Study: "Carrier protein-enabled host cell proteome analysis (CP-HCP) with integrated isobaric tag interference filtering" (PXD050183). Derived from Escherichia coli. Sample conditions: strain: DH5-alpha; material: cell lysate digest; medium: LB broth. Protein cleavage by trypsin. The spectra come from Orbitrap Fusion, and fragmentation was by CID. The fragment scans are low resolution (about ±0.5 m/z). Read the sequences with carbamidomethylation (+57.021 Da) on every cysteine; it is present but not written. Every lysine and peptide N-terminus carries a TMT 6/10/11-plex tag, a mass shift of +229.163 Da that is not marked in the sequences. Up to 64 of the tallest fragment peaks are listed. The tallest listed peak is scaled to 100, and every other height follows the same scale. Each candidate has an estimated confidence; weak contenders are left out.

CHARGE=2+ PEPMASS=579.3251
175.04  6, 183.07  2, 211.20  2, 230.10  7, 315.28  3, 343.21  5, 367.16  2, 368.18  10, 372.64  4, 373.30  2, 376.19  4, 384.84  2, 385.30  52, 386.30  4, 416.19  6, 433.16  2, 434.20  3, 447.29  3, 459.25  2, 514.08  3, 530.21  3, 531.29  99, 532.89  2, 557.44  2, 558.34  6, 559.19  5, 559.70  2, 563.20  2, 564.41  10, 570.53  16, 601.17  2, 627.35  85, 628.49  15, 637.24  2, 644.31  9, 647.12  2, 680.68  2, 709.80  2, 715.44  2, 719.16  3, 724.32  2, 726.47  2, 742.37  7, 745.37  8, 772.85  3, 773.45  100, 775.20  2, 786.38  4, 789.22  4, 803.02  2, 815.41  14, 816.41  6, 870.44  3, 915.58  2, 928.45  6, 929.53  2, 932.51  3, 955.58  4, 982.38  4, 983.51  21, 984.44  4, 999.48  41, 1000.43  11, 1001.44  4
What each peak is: y1 +R = 175.04; y3 +PL = 385.30; y5 +IE = 627.35; y6 +D = 742.37; b2 +GE = 416.19; b3 +D = 531.29; b4 +I = 644.31; b5 +E = 773.45; b6 +P = 870.44; b7 +L = 983.51; y3-18 = 367.16; y3-17 = 368.18; a5 = 745.37; prec-18^2+ = 570.53; y3 M+1 = 386.30; y5 M+1 = 628.49; b7 M+1 = 984.44
Rank 1: GEDIEPLR - 99%
Calculated mass: 1156.6291 Da
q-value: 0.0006
Protein match: Serine--tRNA ligase (serS, P0A8L3)
Protein positions: 65-72